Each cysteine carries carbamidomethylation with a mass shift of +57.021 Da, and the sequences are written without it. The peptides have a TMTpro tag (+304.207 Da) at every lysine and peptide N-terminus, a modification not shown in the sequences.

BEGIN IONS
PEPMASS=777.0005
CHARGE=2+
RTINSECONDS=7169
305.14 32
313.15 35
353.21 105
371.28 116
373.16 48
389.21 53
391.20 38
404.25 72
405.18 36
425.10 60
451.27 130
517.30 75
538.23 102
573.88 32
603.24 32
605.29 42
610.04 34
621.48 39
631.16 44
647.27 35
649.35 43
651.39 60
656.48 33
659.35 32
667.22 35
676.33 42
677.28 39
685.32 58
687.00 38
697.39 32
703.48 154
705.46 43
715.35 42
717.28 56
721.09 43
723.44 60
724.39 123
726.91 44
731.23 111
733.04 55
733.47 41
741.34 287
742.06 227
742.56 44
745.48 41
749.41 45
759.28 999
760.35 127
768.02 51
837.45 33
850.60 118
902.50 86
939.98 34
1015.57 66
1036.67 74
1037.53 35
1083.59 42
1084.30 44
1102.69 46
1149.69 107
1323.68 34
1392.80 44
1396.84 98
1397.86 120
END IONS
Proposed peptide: VISVGAAISK
Match probability: 0.99
Modified residues: only the fixed ones; Molecular formula: C58[13C]14H127N13[15N]4O19; Theoretical neutral mass: 1551.9845 Da; Matched intensity: 25%; Cleavages seen: 6 of 9; Protein: Outer membrane stress sensor protease DegS (KY5_2774, A0A291Q840); Precursor neutral mass: 1551.986 Da; Stretches of unproven order: S3-V4, G5-A7
What each peak is:
b1 404.25
y1 451.27
b2 517.30
y2 538.23
y3 651.39
b4-H2O 685.32
b4 703.48
y4-NH3 705.46
parent-H2O++ 768.02
y6 850.60
b7 902.50
b8 1015.57
y8 1036.67
y8 isotope 1037.53
b9 1102.69
y9 1149.69

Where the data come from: The sample was obtained from Streptomyces formicae. Protease: trypsin. Instrument used: Orbitrap Eclipse. Fragmentation used: CID. The fragment scans are low resolution (about ±0.5 m/z).